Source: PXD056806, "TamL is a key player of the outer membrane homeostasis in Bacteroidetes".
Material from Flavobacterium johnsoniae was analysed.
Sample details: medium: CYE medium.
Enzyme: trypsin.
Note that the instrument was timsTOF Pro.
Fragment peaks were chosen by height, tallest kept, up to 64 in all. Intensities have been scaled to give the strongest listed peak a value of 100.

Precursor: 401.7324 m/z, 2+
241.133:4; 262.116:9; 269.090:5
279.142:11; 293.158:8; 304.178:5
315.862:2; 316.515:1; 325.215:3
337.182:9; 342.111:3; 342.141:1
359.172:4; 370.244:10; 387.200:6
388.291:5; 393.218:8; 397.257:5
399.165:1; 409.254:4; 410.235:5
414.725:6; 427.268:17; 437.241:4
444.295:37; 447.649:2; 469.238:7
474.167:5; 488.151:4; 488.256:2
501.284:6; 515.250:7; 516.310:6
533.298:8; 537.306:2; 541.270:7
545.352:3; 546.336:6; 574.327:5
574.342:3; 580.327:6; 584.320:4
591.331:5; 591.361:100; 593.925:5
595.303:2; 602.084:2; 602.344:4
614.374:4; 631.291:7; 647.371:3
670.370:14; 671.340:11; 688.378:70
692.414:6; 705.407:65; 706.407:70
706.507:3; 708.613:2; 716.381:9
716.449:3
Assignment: PNFGLVR (80%)
Marked peaks:
241.133:4 [none]; 262.116:9 [none]; 269.090:5 [none]
279.142:11 [none]; 293.158:8 [none]; 304.178:5 [none]
315.862:2 [none]; 316.515:1 [none]; 325.215:3 [none]
337.182:9 [none]; 342.111:3 [none]; 342.141:1 [b3-NH3]
359.172:4 [b3]; 370.244:10 [y3-NH3]; 387.200:6 [none]
388.291:5 [none]; 393.218:8 [p-NH3^2+]; 397.257:5 [none]
399.165:1 [b4-NH3]; 409.254:4 [none]; 410.235:5 [none]
414.725:6 [none]; 427.268:17 [y4-NH3]; 437.241:4 [none]
444.295:37 [y4]; 447.649:2 [none]; 469.238:7 [none]
474.167:5 [none]; 488.151:4 [none]; 488.256:2 [none]
501.284:6 [none]; 515.250:7 [none]; 516.310:6 [none]
533.298:8 [none]; 537.306:2 [none]; 541.270:7 [none]
545.352:3 [none]; 546.336:6 [none]; 574.327:5 [none]
574.342:3 [y5-NH3]; 580.327:6 [none]; 584.320:4 [none]
591.331:5 [none]; 591.361:100 [y5]; 593.925:5 [none]
595.303:2 [none]; 602.084:2 [none]; 602.344:4 [none]
614.374:4 [none]; 631.291:7 [none]; 647.371:3 [none]
670.370:14 [none]; 671.340:11 [none]; 688.378:70 [y6-NH3]
692.414:6 [none]; 705.407:65 [y6]; 706.407:70 [none]
706.507:3 [none]; 708.613:2 [none]; 716.381:9 [none]
716.449:3 [none]